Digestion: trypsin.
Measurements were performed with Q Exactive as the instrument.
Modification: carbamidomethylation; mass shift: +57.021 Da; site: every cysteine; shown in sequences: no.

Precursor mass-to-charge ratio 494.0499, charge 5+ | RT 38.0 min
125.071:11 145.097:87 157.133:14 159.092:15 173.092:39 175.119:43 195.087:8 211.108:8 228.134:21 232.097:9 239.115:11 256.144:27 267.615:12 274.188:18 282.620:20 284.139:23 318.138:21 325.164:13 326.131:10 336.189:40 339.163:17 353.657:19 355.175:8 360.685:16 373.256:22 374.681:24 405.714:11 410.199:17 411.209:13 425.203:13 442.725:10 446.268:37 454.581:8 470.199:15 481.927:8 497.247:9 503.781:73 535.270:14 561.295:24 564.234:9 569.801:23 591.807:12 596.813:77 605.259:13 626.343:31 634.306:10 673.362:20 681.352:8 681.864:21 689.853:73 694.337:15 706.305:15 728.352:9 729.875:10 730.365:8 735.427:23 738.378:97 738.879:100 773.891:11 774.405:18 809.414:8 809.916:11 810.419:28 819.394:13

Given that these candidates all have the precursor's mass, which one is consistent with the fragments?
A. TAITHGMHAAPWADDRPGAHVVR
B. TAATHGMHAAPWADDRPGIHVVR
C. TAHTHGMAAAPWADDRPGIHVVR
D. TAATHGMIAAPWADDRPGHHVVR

The answer is TAITHGMHAAPWADDRPGAHVVR, option A. b and y ions matched to peaks: 15 for A, 4 for B, 6 for C and 4 for D.

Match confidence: 99%
Explained peaks: 145.10 (a2); 159.09 (imm. W); 173.09 (b2); 175.12 (y1); 195.09 (internal HG); 239.12 (internal TH); 256.14 (internal PW-CO); 274.19 (y2); 284.14 (internal PW); 326.13 (internal HGM); 336.19 (y9(3+)); 355.18 (internal APW); 373.26 (y3); 425.20 (b8(2+)); 446.27 (y8(2+)); 470.20 (internal PWAD); 503.78 (y9(2+)); 561.30 (y10(2+)); 596.81 (y11(2+)); 689.85 (y12(2+)); 694.34 (b7-H2O); 735.43 (y7); 738.38 (y13(2+)); 738.88 (y13(2+) M+1); 773.89 (y14(2+)); 774.41 (y14(2+) M+1); 809.41 (y15(2+)); 809.92 (y15(2+) M+1)